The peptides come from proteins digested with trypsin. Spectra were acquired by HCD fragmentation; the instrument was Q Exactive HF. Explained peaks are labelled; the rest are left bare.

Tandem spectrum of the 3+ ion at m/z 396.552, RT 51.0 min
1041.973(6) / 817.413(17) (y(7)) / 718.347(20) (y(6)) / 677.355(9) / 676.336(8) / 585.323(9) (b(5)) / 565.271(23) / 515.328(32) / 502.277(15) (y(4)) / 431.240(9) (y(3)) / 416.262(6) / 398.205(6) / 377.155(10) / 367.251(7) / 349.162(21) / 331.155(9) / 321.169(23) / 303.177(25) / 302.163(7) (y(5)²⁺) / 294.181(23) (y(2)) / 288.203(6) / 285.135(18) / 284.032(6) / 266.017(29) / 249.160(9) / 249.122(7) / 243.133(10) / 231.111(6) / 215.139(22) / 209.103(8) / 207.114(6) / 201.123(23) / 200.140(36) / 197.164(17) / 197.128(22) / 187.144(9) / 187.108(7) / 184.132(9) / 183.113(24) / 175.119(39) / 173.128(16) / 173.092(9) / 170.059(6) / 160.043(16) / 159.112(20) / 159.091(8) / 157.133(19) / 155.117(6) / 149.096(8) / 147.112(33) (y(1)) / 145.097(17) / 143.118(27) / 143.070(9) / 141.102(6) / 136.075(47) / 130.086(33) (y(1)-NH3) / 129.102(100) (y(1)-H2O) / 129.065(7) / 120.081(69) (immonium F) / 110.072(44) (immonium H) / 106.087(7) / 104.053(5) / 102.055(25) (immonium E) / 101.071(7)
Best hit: KIEVDTAHFK [0.99]
Calculated mass: 1186.6346 Da
Cleavages seen: 7 of 9
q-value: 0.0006
Stretches of unproven order: K1-E3